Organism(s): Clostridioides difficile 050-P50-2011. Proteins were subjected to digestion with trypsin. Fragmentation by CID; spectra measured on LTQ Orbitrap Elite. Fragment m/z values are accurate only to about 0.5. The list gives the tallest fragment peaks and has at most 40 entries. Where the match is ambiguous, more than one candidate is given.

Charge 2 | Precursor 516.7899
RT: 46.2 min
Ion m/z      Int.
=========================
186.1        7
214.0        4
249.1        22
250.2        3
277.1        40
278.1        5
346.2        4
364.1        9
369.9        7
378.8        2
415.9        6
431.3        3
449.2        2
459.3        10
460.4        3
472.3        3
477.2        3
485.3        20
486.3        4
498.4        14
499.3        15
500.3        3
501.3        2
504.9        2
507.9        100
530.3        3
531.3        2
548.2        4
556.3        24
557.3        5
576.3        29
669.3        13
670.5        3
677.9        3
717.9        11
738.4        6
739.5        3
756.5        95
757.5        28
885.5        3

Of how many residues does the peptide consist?
Length: 10 residues.

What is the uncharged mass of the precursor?
1031.565 Da = 2 × (m/z − 1.00728).

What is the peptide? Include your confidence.
#1 FESLAPIAGK (secure, 99%)

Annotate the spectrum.
y(2)-H2O	186.1
a(2)	249.1
b(2)	277.1
b(3)-H2O	346.2
b(3)	364.1
y(8)^2	378.8
a(4)	449.2
b(4)-H2O	459.3
b(4)-H2O isotope	460.4
b(4)	477.2
y(5)	485.3
y(5) isotope	486.3
precursor-H2O^2	507.9
b(5)-H2O	530.3
b(5)	548.2
y(6)	556.3
y(6) isotope	557.3
y(7)	669.3
y(7) isotope	670.5
y(8)-H2O	738.4
y(8)	756.5
y(8) isotope	757.5
y(9)	885.5

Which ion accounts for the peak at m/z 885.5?
m/z 885.5 = y(9); the last 9 residues (ESLAPIAGK), charge 1+.